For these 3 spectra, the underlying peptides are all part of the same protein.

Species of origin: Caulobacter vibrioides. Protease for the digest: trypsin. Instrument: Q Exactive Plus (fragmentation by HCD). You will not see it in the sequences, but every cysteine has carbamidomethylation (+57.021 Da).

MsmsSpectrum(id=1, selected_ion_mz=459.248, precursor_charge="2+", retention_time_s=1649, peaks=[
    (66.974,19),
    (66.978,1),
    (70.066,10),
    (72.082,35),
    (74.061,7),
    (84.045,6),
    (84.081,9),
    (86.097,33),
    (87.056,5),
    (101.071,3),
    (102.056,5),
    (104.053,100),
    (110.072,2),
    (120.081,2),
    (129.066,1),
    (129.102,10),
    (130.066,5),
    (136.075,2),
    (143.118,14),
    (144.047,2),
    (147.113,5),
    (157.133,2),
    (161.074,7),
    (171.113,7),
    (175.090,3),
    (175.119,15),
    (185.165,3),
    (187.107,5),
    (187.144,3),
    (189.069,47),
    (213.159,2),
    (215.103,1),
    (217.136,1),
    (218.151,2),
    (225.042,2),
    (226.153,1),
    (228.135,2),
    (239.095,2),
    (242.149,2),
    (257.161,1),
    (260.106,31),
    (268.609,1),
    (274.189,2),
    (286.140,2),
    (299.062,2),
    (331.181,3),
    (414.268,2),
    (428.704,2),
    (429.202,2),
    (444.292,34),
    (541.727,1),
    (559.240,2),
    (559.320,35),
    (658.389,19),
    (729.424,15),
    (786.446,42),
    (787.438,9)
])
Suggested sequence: MGAVDGLVR
Certainty: firm, 99%
Ion assignments: {"72.08": "Imm-V", "86.10": "Imm-L/I", "101.07": "GA-CO internal", "104.05": "Imm-M", "129.07": "GA internal", "143.12": "AV-CO internal", "161.07": "a2", "171.11": "AV internal", "175.12": "y1", "185.17": "LV-CO internal", "187.11": "VD-CO internal", "189.07": "b2", "213.16": "LV internal", "215.10": "VD internal", "228.14": "GAV internal", "257.16": "y2-NH3", "260.11": "b3", "274.19": "y2", "286.14": "AVD internal", "444.29": "y4", "559.32": "y5", "658.39": "y6", "729.42": "y7", "786.45": "y8"}

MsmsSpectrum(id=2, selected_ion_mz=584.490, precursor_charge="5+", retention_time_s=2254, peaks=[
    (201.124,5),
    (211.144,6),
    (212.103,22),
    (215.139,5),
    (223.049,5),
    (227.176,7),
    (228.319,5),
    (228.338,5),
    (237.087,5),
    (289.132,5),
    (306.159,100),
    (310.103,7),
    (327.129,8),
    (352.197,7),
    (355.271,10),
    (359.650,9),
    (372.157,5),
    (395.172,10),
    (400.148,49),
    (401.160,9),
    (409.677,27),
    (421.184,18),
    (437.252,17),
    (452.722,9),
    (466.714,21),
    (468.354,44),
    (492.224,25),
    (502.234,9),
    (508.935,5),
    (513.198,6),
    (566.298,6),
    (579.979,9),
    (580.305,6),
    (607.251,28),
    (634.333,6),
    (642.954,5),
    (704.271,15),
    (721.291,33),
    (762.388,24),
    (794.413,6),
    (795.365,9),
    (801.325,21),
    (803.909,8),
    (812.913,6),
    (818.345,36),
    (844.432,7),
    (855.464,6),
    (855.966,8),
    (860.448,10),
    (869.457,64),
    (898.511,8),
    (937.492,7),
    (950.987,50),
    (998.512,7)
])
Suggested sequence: TLHDVNDHAPARPLSLYISPNDADMR
Certainty: firm, 99%
Ion assignments: {"201.12": "LS internal", "211.14": "PL internal", "212.10": "PN internal", "215.14": "b2", "289.13": "y2-NH3", "306.16": "y2", "327.13": "PND internal", "352.20": "b3", "401.16": "y7-NH3++", "409.68": "y7++", "421.18": "y3", "466.71": "b8++", "492.22": "y4", "502.23": "b9++", "566.30": "b5", "579.98": "b16+++", "607.25": "y5", "634.33": "b17+++", "704.27": "y6-NH3", "721.29": "y6", "795.37": "b7", "801.33": "y7-NH3", "803.91": "b15-H2O++", "812.91": "b15++", "818.35": "y7", "860.45": "b16-H2O++", "869.46": "b16++", "950.99": "b17++"}

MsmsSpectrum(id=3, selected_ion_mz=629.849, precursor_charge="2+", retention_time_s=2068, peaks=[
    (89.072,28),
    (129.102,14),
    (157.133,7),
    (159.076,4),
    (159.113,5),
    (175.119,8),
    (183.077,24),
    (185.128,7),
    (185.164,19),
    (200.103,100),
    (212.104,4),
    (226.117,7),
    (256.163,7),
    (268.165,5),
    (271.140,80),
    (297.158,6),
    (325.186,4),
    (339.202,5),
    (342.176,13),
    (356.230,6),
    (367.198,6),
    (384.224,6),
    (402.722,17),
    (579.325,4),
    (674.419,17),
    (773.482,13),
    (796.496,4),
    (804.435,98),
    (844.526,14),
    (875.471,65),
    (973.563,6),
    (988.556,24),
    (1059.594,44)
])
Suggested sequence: AQAIAPQVSAFR
Certainty: firm, 99%
Ion assignments: {"157.13": "AI-CO internal", "175.12": "y1", "183.08": "b2-NH3", "185.13": "AI internal", "200.10": "b2", "226.12": "PQ internal", "256.16": "AIA internal", "271.14": "b3", "297.16": "APQ internal", "325.19": "PQV internal", "356.23": "a4", "367.20": "b4-NH3", "384.22": "b4", "402.72": "y7++", "579.33": "y5", "804.44": "y7", "875.47": "y8", "988.56": "y9", "1059.59": "y10"}
Apparently also in the isolation window: GTAGEAVTLTIAR, charge 2, m/z 630.35; its peaks: b2 159.08, y6 674.42, y7 773.48, y8 844.53, y9 973.56

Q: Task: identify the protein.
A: MA superfamily peptidase (CCNA_01122, A0A0H3C6I6).

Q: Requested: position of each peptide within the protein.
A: TLHDVNDHAPARPLSLYISPNDADMR (69-94), AQAIAPQVSAFR (436-447), MGAVDGLVR (448-456).

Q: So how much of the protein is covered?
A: The peptides include 47 of the 511 residues of the protein (9%).